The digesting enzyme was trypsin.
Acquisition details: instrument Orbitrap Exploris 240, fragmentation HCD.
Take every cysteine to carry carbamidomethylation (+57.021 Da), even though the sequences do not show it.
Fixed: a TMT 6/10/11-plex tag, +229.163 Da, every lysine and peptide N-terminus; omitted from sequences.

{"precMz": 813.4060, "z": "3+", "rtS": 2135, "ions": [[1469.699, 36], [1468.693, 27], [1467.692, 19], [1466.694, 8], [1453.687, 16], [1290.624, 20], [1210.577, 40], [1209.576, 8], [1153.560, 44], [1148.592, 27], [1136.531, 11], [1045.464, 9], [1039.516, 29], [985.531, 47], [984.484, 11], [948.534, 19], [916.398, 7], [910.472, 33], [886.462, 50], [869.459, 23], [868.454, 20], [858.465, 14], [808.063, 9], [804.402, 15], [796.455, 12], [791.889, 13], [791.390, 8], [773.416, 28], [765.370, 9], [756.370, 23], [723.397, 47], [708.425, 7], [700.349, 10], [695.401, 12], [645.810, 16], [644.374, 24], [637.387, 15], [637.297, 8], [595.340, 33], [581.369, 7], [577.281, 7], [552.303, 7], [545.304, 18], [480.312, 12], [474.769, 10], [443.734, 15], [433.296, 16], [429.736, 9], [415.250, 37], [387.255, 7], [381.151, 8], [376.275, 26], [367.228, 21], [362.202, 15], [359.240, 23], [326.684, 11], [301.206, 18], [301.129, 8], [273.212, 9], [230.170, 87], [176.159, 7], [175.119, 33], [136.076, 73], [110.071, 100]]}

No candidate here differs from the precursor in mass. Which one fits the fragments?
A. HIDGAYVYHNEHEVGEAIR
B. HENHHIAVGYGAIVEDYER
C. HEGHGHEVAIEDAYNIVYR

HIDGAYVYHNEHEVGEAIR (A). Matches (b and y ions) = 23 for A, 2 for B and 2 for C.

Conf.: 99%
Labelled peaks:
ion	m/z
immonium H	110.071
immonium Y	136.076
y1	175.119
intact tag	230.170
internal YH	301.129
b4²⁺	326.684
y3	359.240
b5²⁺	362.202
b1	367.228
internal HNE	381.151
b6²⁺	443.734
b2	480.312
y5	545.304
y10²⁺	577.281
b3	595.340
y11-NH3²⁺	637.297
y6	644.374
y11²⁺	645.810
a5	695.401
b10²⁺	700.349
b5	723.397
y7	773.416
a6	858.465
b6-H2O	868.454
b6	886.462
y8	910.472
b7	985.531
y9	1039.516
y10-NH3	1136.531
b8	1148.592
y10	1153.560
y11	1290.624
y12	1453.687